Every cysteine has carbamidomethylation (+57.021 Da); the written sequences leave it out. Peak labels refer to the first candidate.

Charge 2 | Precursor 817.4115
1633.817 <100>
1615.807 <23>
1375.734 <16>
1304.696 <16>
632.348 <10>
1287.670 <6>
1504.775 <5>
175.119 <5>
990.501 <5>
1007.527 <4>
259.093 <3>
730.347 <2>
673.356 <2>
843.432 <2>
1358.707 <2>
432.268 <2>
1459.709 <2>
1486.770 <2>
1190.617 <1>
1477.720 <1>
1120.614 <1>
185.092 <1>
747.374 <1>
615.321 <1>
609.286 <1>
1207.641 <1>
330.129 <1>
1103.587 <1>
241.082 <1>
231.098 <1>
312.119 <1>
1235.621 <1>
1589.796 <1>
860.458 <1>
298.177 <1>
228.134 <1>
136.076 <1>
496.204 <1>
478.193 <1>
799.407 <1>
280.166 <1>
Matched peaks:
175.119 → y1
432.268 → y3
632.348 → y5
747.374 → y6
860.458 → y7
1007.527 → y8
1120.614 → y9
1207.641 → y10
1304.696 → y11
1375.734 → y12
1504.775 → y13
259.093 → b2
330.129 → b3
1459.709 → b13
615.321 → y5-NH3
843.432 → y7-NH3
990.501 → y8-NH3
1103.587 → y9-NH3
1190.617 → y10-NH3
1287.670 → y11-NH3
1358.707 → y12-NH3
1486.770 → y13-H2O
241.082 → b2-H2O
312.119 → b3-H2O
496.204 → b5-H2O
609.286 → b6-H2O
231.098 → a2
1633.817 → parent
185.092 → PS internal
280.166 → PSI-H2O internal
298.177 → PSI internal
673.356 → PSIFLD internal
First choice: EEAPSIFLDAETRR
Probability correct: 0.99
Chemical formula: C70H112N20O25 | Backbone bonds with an ion: 11 of 13 | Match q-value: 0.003 | Protein match: Propionyl-CoA carboxylase alpha chain, mitochondrial (PCCA, P05165) | Position in protein: 301-314 | Protein's organism: Homo sapiens | Specificity: one end was not made by the enzyme

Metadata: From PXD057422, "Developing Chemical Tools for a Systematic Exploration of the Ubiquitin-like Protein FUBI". Material from Homo sapiens was analysed. Sample conditions: strain: HEK293T; material: cell lysate pulldown; extract: neutravidin affinity pulldown. The protein sample was treated with trypsin for digestion. Tandem mass spectra were obtained on Orbitrap Exploris 480. Fragment peaks have been charge-reduced to 1+ wherever their charge could be determined.